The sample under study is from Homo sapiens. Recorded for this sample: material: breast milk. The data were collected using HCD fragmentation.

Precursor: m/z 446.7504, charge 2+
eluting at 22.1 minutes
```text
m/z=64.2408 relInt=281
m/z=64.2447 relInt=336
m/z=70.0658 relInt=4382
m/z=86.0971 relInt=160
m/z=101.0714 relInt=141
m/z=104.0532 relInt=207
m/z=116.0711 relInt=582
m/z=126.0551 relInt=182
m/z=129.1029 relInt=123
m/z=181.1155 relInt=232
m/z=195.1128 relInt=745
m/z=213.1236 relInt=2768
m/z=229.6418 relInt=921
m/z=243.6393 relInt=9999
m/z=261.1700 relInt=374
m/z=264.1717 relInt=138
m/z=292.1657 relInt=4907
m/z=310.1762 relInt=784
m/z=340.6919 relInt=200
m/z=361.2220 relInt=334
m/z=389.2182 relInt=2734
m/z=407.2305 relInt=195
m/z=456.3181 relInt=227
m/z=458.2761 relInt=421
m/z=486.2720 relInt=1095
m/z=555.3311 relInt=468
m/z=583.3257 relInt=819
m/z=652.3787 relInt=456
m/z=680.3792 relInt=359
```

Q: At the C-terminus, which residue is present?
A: Proline, written P.

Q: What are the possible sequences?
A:
1. PPPPPPPPP | secure, 99%

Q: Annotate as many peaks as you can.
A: P immonium = 70.0658, y1 = 116.0711, b2 = 195.1128, y2 = 213.1236, a3 = 264.1717, b3 = 292.1657, y3 = 310.1762, a4 = 361.2220, b4 = 389.2182, y4 = 407.2305, a5 = 458.2761, b5 = 486.2720, a6 = 555.3311, b6 = 583.3257, a7 = 652.3787, b7 = 680.3792

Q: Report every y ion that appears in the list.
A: y1, y2, y3 and y4.

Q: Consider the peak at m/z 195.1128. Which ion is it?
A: The ion at m/z 195.1128 is b2, corresponding to the first 2 residues (PP), charge 1+.

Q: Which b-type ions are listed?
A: b2, b3, b4, b5, b6 and b7.